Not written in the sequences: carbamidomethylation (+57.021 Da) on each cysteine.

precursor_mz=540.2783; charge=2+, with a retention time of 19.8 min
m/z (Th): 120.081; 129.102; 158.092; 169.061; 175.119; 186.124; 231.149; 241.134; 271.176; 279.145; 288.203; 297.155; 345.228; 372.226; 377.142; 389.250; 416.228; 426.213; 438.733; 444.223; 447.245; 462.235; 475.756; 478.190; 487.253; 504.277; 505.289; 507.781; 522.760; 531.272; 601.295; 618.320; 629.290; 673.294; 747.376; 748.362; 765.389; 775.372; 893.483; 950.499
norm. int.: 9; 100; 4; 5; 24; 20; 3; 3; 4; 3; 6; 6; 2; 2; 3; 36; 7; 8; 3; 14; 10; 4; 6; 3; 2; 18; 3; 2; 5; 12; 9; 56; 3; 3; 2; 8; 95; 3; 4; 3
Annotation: 120.081 imm(F), 158.092 y1-NH3, 169.061 b2-H2O, 175.119 y1, 186.124 int. GK, 271.176 y2-NH3, 288.203 y2, 297.155 b3-H2O, 372.226 y3-NH3, 389.250 y3, 438.733 y7-NH3 2+, 444.223 b4-H2O, 447.245 y7 2+, 462.235 b4, 475.756 y8 2+, 478.190 int. FNDT, 487.253 y4-NH3, 504.277 y4, 531.272 prec-H2O 2+, 601.295 y5-NH3, 618.320 y5, 673.294 b6-H2O, 747.376 y6-H2O, 748.362 y6-NH3, 765.389 y6, 893.483 y7, 950.499 y8
Likeliest peptide: EGKFNDTLR (99%)
Mods: none; Mass error: +1.2 ppm; Explained intensity: 72%; Neutral mass: 1078.542 Da; Residues the ladder does not order: none

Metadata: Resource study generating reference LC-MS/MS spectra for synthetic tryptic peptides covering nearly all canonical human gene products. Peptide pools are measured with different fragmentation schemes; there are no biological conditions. Sample details: run type: standard. MS/MS fragmentation: HCD. Origin: chemical peptide synthesis.